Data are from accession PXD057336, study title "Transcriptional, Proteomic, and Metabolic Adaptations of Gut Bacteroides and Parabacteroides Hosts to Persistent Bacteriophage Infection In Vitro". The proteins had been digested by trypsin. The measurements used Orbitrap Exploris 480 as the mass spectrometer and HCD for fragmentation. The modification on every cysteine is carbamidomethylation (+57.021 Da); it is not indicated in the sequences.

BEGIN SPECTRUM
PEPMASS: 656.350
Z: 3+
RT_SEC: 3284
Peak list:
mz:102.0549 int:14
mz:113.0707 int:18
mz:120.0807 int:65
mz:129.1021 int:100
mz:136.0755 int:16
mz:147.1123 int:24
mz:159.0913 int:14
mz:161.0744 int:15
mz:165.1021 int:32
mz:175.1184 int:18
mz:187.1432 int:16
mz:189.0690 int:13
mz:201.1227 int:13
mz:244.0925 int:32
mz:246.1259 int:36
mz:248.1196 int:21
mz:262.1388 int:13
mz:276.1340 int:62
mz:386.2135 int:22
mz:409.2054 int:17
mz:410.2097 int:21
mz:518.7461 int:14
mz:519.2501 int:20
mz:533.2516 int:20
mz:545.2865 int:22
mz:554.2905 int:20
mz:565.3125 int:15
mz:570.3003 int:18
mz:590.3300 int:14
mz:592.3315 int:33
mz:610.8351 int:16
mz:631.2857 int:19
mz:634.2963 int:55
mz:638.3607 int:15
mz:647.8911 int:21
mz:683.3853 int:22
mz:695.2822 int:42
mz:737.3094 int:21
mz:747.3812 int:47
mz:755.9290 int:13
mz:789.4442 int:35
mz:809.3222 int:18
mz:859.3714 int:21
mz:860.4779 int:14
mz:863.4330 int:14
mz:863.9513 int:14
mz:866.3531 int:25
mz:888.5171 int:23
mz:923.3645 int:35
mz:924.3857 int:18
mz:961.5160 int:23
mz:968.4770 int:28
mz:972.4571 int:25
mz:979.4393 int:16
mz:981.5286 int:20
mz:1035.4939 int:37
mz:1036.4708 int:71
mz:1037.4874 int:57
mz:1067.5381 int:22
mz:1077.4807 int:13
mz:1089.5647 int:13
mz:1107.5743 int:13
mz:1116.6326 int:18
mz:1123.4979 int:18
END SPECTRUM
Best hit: LKDAHPGSTVTILTM(+15.99)GPGR
Estimated confidence: almost certain
Intensity explained: 24% | Cleavages seen: 10 of 18
Labelled peaks: {"y6": 634.2963, "y7": 747.3812, "y3²⁺": 165.1021, "y9": 961.5160, "b11-H2O²⁺": 545.2865, "y4": 386.2135, "y7-CH4SO": 683.3853, "b11²⁺": 554.2905, "y5": 533.2516, "y1": 175.1184, "y6-CH4SO": 570.3003, "b12²⁺": 610.8351, "b5": 565.3125, "y8": 860.4779, "y17²⁺": 863.4330, "b11": 1107.5743, "b11-H2O": 1089.5647}